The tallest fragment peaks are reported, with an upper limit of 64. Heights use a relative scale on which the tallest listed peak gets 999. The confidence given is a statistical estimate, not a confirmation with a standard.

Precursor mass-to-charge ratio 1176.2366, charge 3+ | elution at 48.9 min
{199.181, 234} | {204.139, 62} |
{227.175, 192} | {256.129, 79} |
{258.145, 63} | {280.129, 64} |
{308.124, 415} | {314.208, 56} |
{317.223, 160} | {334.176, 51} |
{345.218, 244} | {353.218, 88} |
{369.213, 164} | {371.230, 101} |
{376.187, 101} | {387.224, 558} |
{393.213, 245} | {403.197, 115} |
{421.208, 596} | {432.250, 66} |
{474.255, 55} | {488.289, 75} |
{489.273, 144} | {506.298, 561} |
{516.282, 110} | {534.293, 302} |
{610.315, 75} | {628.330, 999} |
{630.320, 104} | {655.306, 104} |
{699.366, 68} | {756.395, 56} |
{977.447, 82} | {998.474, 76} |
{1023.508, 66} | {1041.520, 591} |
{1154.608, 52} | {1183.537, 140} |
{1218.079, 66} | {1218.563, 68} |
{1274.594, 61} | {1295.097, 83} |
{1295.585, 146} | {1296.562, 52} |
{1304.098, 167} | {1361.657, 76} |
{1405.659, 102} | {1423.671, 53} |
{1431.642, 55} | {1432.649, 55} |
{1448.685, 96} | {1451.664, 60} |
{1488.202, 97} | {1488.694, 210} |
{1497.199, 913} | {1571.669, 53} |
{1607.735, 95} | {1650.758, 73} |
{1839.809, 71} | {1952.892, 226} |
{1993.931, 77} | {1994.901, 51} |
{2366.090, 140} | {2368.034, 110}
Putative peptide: LLSGYPSSSSLASAAAAAMAC(cam)HMHIPTSGAPGSPGTL - high, 90%
Modified residues: carbamidomethylation on C21 | Elemental formula: C150H240N42O50S3 | Intensity explained: 67%
Assigned peaks: a2 199.181; b2 227.175; int(PGT) 256.129; int(LSG) 258.145; int(SGY) 308.124; b3 314.208; b4-H2O 353.218; y4-H2O 369.213; b4 371.230; y4 387.224; int(LSGY) 421.208; y5 474.255; a5 506.298; b5-H2O 516.282; b5 534.293; y7-H2O 610.315; y7 628.330; y8 699.366; y9 756.395; y12-H2O 1023.508; y12 1041.520; y13 1154.608; y26++ 1218.079; y29++ 1361.657; b29-H2O++ 1405.659; y31++ 1448.685; y32-H2O++ 1488.202; y32-H2O++ isotope 1488.694; y32++ 1497.199; y35++ 1650.758

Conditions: The sample was taken from Homo sapiens. Recorded for this sample: run type: fraction series; material: cell lysate tryptic digest; method: 2D SCX-RP UHPLC-MS/MS, short gradients; fraction: SCX 500 mM salt step. Fragmentation by HCD.